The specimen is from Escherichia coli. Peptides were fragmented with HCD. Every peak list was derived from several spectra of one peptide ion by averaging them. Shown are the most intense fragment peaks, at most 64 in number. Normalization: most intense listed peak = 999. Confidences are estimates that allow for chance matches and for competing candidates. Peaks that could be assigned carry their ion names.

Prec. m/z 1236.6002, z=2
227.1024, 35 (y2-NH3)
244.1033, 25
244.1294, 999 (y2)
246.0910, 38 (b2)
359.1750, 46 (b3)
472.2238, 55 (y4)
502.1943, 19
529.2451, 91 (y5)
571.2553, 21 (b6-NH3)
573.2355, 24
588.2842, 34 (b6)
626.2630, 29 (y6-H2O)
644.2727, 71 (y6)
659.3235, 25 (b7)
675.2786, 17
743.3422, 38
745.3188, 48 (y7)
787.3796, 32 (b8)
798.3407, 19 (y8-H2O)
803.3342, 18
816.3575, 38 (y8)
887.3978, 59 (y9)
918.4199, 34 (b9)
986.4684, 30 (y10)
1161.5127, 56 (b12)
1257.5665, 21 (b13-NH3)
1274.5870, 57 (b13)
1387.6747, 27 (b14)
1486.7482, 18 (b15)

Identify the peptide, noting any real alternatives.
{"NMITGAAQMDGAILVVAATDGPMPQ": "99%"}

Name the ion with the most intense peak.
The peak at m/z 244.1294 is y2: the last 2 residues (PQ), charge 1+.

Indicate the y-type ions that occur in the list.
y2, y4, y5, y6, y7, y8, y9 and y10.

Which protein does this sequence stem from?
Elongation factor Tu 2 (tufB, P0CE48), residues 91 to 115 (not unique: other genes encoding it, 1).